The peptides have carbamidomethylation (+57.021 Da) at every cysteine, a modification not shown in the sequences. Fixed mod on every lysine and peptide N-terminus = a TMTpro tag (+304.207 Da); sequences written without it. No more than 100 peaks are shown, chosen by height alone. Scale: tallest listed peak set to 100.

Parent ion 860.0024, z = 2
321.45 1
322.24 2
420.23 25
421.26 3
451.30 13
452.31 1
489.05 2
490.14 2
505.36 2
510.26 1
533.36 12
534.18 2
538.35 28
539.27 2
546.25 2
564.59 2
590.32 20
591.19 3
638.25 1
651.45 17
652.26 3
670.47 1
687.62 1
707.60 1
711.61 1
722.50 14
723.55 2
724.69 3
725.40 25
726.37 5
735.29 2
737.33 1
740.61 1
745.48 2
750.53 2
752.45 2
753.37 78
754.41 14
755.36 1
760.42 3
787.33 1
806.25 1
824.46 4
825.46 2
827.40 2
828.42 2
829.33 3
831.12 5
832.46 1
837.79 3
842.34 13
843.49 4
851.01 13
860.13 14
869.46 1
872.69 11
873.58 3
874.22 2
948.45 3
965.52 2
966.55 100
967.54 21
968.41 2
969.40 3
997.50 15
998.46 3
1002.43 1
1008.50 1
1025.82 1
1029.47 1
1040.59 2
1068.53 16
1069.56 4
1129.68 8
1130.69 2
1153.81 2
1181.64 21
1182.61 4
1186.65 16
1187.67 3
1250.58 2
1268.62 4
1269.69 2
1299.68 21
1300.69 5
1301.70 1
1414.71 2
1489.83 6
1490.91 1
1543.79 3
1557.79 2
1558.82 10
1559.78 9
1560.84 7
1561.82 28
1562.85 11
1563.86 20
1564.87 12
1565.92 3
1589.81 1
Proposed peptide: DLGYPFALSK, 99%
Formula: C69[13C]14H129N13[15N]4O21 | Explained intensity: 68% | Bonds covered: 8 of 9 | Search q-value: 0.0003 | Observed mass: 1717.990 Da | Order not fixed by the main ion series: P5-F6
Fragment matches:
966.55 → y6
753.37 → b4
538.35 → y2
725.40 → a4
420.23 → b1
967.54 → y6 M+1
1299.68 → y9
1181.64 → b8
590.32 → b3
651.45 → y3
1068.53 → b7
1186.65 → y8
997.50 → b6
722.50 → y4
754.41 → b4 M+1
851.01 → precursor-H2O++
451.30 → y1
533.36 → b2
1129.68 → y7
1300.69 → y9 M+1
1069.56 → b7 M+1
1268.62 → b9
1182.61 → b8 M+1
1187.67 → y8 M+1
652.26 → y3 M+1
998.46 → b6 M+1
591.19 → b3 M+1
421.26 → b1 M+1
723.55 → y4 M+1
1269.69 → b9 M+1
735.29 → b4-H2O
1250.58 → b9-H2O
539.27 → y2 M+1
505.36 → a2
1130.69 → y7 M+1
534.18 → b2 M+1
452.31 → y1 M+1

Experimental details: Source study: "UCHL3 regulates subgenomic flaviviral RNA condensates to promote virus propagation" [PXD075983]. The sample under study is from Homo sapiens. Sample conditions: strain: HEK293; material: streptavidin pulldown of cell lysate; extract: biotinylated proteins (BASU proximity labelling, streptavidin enrichment); mixed conditions: ZIKV sfRNA-BoxB or control RNA motif, Zika virus or mock infection. Protease: trypsin. Tandem mass spectra were obtained on Q Exactive HF by means of CID fragmentation. Fragment masses are of low resolution, good to about 0.5 m/z.